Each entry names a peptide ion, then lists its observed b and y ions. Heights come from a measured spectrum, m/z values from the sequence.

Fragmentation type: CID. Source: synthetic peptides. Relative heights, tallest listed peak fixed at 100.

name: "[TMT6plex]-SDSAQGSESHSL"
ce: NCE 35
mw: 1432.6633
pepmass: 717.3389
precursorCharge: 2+
productMz: [317.202,330.153,356.193,358.664,432.229,443.225,458.212,501.728,519.261,559.241,572.267,590.298,608.276,651.792,659.299,716.321,775.378,844.380,862.410,915.417,991.453,1002.449,1078.485]
int: [2,1,4,2,21,10,6,1,2,2,4,11,35,100,7,1,7,2,6,2,30,7,31]
ion: ["b1","y6^2+","y3","y7^2+","b2","y4","y9^2+","y10^2+","b3","y11^2+","y5","b4","b10^2+","b11^2+","y6","y7","b6","y8","b7","y9","b8","y10","b9"]

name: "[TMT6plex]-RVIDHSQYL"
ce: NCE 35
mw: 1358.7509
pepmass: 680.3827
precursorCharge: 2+
productMz: [295.165,357.229,386.271,423.224,425.758,469.274,485.340,510.256,533.304,598.424,614.835,647.315,713.451,762.342,850.510,937.542,974.494,1065.600]
int: [2,9,3,2,5,7,2,6,33,7,29,54,100,3,8,3,1,2]
ion: ["y2","b4^2+","b1","y3","b5^2+","b6^2+","b2","y4","b7^2+","b3","b8^2+","y5","b4","y6","b5","b6","y8","b7"]

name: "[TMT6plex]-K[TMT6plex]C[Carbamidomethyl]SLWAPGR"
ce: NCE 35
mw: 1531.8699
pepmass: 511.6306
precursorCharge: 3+
productMz: [175.119,294.218,329.193,374.233,400.230,417.749,474.291,567.331,586.310,587.428,602.849,651.376,679.886,699.394,786.426,946.456,947.575,1204.691]
int: [11,9,14,14,16,34,36,100,34,20,93,7,45,9,7,7,7,2]
ion: ["y1","b1^2+","y3","b2^2+","y4","b3^2+","b4^2+","b5^2+","y5","b1","b6^2+","b7^2+","b8^2+","y6","y7","y8","b4","b6"]

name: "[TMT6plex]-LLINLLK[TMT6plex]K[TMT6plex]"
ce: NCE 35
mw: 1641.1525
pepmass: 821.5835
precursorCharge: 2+
productMz: [343.254,376.276,456.338,480.355,537.376,569.422,593.918,633.949,650.460,683.465,733.534,796.549,846.618,909.633,959.702,1073.745,1186.829,1266.891,1299.913]
int: [69,44,100,6,16,53,15,40,40,43,60,41,50,33,29,84,55,33,44]
ion: ["b1","y1","b2","y4^2+","y5^2+","b3","y6^2+","b7^2+","y7^2+","b4","y2","b5","y3","b6","y4","y5","y6","b7","y7"]

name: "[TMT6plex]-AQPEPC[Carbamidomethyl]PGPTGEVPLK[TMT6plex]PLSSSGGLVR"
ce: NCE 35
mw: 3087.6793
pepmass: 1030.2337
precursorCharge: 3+
productMz: [301.207,387.271,429.266,501.314,526.319,588.346,655.361,665.406,675.378,721.948,752.414,762.410,770.475,820.009,875.495,884.530,912.445,913.041,963.565,972.547,1009.497,1012.091,1059.077,1066.519,1089.128,1107.603,1163.572,1169.144,1207.661,1217.670,1251.177,1264.619,1282.191,1294.693,1321.641,1323.204,1329.805,1330.718,1351.715,1394.747,1408.257,1442.889,1450.683,1457.791,1539.942,1549.752,1639.010,1759.889,1768.053,1825.074]
int: [4,1,36,1,2,3,49,11,6,4,4,8,64,23,6,14,61,19,3,80,14,13,48,18,43,2,5,4,2,94,3,3,4,1,6,3,10,100,4,5,6,5,23,22,73,29,4,4,2,3]
ion: ["b1","y3","b2","y5","b3","y6","b4","y11^2+","y7","y12^2+","b5","y8","y13^2+","y14^2+","y9","y15^2+","b6","y16^2+","y17^2+","y10","b7","y18^2+","b16^2+","b8","y20^2+","b17^2+","b9","y21^2+","b19^2+","y22^2+","b20^2+","b10","y23^2+","b21^2+","b11","b22^2+","y11","y24^2+","b23^2+","y25^2+","b24^2+","y12","b12","b25^2+","y13","b13","y14","b15","y15","y16"]